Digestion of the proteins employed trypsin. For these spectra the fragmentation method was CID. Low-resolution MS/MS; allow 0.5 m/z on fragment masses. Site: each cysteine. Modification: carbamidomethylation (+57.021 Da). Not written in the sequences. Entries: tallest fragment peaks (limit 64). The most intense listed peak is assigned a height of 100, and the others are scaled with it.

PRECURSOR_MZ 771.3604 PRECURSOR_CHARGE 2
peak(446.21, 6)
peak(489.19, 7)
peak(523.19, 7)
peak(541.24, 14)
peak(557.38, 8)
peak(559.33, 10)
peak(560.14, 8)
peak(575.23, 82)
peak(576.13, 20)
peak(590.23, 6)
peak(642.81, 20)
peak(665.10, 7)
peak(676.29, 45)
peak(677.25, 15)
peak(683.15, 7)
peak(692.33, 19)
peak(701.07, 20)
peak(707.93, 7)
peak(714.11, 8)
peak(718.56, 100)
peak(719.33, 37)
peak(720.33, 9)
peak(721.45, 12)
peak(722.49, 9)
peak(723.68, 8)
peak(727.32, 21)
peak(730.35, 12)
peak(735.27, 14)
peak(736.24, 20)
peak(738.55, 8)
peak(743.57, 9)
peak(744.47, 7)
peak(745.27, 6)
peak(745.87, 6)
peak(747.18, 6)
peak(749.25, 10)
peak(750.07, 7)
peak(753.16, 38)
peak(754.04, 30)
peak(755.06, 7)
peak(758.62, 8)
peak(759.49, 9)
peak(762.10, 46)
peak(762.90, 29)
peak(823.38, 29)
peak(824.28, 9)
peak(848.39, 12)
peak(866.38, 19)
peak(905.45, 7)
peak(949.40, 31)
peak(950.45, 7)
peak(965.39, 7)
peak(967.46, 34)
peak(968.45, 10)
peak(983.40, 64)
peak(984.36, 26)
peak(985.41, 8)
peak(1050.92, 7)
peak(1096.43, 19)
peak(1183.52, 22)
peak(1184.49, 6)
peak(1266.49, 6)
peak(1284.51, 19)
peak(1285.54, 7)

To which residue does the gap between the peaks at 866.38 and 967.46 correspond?
The gap is 101.08, which matches threonine (T), residue mass 101.05.

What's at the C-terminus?
Lysine (K).

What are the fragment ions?
575.23 is y5; 676.29 is y6; 823.38 is y7; 983.40 is y8; 1096.43 is y9; 1183.52 is y10; 1284.51 is y11; 642.81 is y11(2+); 692.33 is y12(2+); 446.21 is b5; 559.33 is b6; 866.38 is b8; 967.46 is b9; 557.38 is y5-H2O; 965.39 is y8-H2O; 541.24 is b6-H2O; 848.39 is b8-H2O; 949.40 is b9-H2O; 762.10 is precursor-H2O(2+); 576.13 is y5+i; 677.25 is y6+i; 824.28 is y7+i; 968.45 is b9+i; 984.36 is y8+i; 1184.49 is y10+i; 1285.54 is y11+i

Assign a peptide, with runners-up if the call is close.
SAVTSLCFTPDSEK [high, 99%]

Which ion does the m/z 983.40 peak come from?
mz=983.40; ion=y8; description=the last 8 residues (CFTPDSEK), charge 1+

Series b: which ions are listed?
b5, b6, b8 and b9.